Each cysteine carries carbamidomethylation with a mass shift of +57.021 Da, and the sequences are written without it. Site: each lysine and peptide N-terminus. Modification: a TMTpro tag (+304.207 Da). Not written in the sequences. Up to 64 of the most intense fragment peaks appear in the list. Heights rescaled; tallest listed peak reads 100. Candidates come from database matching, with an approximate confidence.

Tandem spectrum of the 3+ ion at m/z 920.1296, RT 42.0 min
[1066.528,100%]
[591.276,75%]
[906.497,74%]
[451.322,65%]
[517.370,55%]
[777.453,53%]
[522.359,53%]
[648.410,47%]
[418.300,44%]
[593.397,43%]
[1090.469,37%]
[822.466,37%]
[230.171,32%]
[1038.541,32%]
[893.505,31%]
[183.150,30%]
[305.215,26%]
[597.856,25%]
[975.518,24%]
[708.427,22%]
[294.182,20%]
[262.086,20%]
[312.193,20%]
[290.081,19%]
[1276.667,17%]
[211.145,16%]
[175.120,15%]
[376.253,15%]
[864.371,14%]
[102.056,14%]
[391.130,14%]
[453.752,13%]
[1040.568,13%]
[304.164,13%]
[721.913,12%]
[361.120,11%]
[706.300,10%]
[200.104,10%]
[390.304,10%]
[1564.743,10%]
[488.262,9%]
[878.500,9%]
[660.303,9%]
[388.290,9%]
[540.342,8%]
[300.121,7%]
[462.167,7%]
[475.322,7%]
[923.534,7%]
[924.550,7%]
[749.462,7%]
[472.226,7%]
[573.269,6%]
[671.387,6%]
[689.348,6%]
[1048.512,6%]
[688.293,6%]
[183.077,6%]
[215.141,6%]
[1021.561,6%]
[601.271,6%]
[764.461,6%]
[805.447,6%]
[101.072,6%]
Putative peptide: LVMEECPLTCEAQANDAAK - 0.99
Modifications: only the fixed ones
Formula: C103[13C]14H194N26[15N]4O39S3
Monoisotopic mass: 2757.3633 Da
Precursor error: +1.3 ppm
Bond coverage: 14 of 18
Taxon: Mus musculus
Ion assignments: {"1066.53": "b6", "906.50": "b5", "451.32": "y1", "517.37": "b2", "777.45": "b4", "522.36": "y2", "648.41": "b3", "418.30": "b1", "593.40": "y3", "822.47": "y5", "893.51": "y6", "183.15": "internal-PL-CO", "305.22": "intact tag", "708.43": "y4", "294.18": "internal-PLT-H2O", "262.09": "internal-TC", "312.19": "internal-PLT", "290.08": "internal-EC", "1276.67": "b8", "211.15": "internal-PL", "102.06": "Imm-E", "391.13": "internal-TCE", "361.12": "internal-CEA", "200.10": "internal-AQ", "390.30": "a1", "878.50": "a5", "462.17": "internal-TCEA", "749.46": "a4", "472.23": "internal-CPLT", "1048.51": "b6-H2O", "215.14": "internal-LT", "1021.56": "y7", "601.27": "internal-PLTCE", "805.45": "y5-NH3", "101.07": "Imm-Q"}

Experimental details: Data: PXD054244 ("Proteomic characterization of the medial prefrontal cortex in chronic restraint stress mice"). Sample origin: Mus musculus. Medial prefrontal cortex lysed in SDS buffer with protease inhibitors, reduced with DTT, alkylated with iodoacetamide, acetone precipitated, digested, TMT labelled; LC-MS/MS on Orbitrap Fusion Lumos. The sample: material: medial prefrontal cortex. Digestion enzyme: trypsin. MS instrument: Orbitrap Fusion Lumos.